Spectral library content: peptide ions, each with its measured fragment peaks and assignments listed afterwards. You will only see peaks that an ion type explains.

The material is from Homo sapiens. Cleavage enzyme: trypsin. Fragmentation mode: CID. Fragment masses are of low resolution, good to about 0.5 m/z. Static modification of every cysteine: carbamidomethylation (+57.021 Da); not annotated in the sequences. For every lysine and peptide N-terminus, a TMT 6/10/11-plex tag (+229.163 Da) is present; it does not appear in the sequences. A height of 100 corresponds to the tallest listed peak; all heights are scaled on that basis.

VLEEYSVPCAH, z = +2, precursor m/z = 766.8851
227.09: 4% [y2],
329.19: 19% [b1],
387.07: 4% [y3],
442.35: 3% [b2],
466.16: 6% [y4-H2O],
484.16: 100% [y4],
485.12: 11% [y4 M+1],
571.24: 7% [b3],
583.19: 5% [y5],
670.12: 4% [y6],
700.30: 12% [b4],
758.02: 28% [precursor-H2O(2+)],
833.28: 6% [y7],
863.33: 12% [b5],
932.40: 13% [b6-H2O],
933.41: 4% [b6-H2O M+1],
950.50: 33% [b6],
1021.58: 7% [a7],
1031.47: 79% [b7-H2O],
1032.61: 11% [b7-H2O M+1],
1049.51: 81% [b7],
1050.66: 12% [b7 M+1],
1204.41: 3% [y10],
1306.56: 6% [b9],
1377.72: 24% [b10],
1378.71: 13% [b10 M+1]
Confidence: very strong, 99%

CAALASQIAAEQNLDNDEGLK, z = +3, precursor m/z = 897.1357
376.33: 60% [y1],
377.35: 12% [y1 M+1],
489.26: 10% [y2],
532.28: 11% [b3],
546.35: 32% [y3],
547.46: 12% [y3 M+1],
645.30: 16% [b4],
675.32: 18% [y4],
716.10: 30% [b5],
779.78: 36% [b13(2+)],
788.31: 15% [y12(2+)],
790.23: 25% [y5],
836.29: 100% [b14(2+)],
879.92: 57% [y14(2+)],
904.42: 31% [y6],
931.35: 14% [b7],
1019.36: 36% [y7],
1020.38: 22% [y7 M+1],
1044.44: 24% [b8],
1101.14: 12% [b19(2+)],
1132.55: 12% [y8],
1133.60: 10% [y8 M+1],
1186.53: 16% [b10],
1315.60: 11% [b11]
Confidence: very strong, 99%

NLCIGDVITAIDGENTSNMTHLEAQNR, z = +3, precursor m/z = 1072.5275
488.18: 42% [y4],
489.38: 17% [y4 M+1],
617.50: 100% [y5 or b3],
701.25: 16% [y12(2+) or y19(3+)],
730.28: 75% [y6 or b4],
758.42: 18% [y13(2+)],
787.30: 20% [b5],
851.65: 95% [y15(2+)],
867.38: 56% [y7],
868.29: 29% [y7 M+1],
902.42: 81% [b6],
903.45: 37% [b6 M+1],
908.75: 47% [y16(2+)],
968.36: 49% [y8],
969.41: 26% [y8 M+1],
973.38: 15% [a7],
1001.39: 63% [b7 or y18(2+)],
1099.50: 18% [y9],
1114.48: 53% [b8],
1115.35: 21% [b8 M+1],
1157.79: 19% [y21(2+)],
1215.49: 25% [b9 or y22(2+)],
1243.78: 21% [b21(2+) or y23(2+)],
1269.57: 15% [b10-NH3],
1286.61: 25% [b10],
1287.55: 21% [b10 M+1],
1300.55: 39% [y11],
1301.42: 33% [y11 M+1],
1364.94: 38% [b23(2+)],
1399.77: 23% [b11],
1514.82: 53% [b12],
1515.83: 74% [y13],
1516.98: 38% [y13 M+1],
1700.89: 15% [b14],
1701.89: 28% [y15],
1702.75: 18% [y15 M+1],
1816.70: 19% [y16],
1817.71: 18% [y16 M+1]
Confidence: very strong, 99%